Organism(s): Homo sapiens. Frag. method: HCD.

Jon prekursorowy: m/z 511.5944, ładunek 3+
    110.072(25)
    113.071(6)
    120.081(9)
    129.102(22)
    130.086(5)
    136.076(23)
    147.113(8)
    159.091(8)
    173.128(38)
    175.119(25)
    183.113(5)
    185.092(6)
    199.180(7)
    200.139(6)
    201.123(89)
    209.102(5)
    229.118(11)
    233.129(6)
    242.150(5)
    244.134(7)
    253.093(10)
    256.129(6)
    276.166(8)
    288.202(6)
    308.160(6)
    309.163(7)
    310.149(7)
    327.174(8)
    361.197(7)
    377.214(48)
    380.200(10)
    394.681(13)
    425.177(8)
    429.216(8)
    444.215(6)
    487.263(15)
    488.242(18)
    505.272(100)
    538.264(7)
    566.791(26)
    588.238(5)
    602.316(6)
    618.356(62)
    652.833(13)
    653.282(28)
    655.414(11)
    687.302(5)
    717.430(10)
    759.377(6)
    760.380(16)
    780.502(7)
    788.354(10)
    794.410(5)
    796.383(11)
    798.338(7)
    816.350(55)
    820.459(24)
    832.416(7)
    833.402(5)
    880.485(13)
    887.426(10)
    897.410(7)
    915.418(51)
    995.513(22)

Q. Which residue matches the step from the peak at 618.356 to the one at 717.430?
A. A gap of 99.074 fits valine (V), residue mass 99.068.

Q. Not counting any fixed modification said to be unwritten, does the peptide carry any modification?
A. Yes, record deamidation on N1.

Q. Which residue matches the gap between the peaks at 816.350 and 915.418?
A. Here the gap is 99.068, a match for valine (V) with its residue mass of 99.068.

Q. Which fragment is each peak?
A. 175.119 y1; 276.166 y2; 377.214 y3; 505.272 y4; 618.356 y5; 717.430 y6; 880.485 y7; 995.513 y8; 566.791 y9^2; 652.833 y11^2; 229.118 b2; 538.264 b5; 653.282 b6; 816.350 b7; 915.418 b8; 487.263 y4-H2O; 488.242 y4-NH3; 244.134 y4-H2O^2; 798.338 b7-H2O; 897.410 b8-H2O; 201.123 a2; 788.354 a7; 887.426 a8; 209.102 internal AH; 242.150 internal IQ; 253.093 internal HD; 310.149 internal TAH; 425.177 internal TAHD; 110.072 Imm-H; 136.076 Imm-Y

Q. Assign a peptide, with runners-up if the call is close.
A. N[+0.9840]LTAHDYVIQTTR
Match confidence: almost certain, 99%

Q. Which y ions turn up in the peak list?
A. y1, y2, y3, y4, y5, y6, y7, y8, y9 and y11.

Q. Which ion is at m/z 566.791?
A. The peak at m/z 566.791 is assigned to y9^2, which represents the last 9 residues (HDYVIQTTR), charge 2+.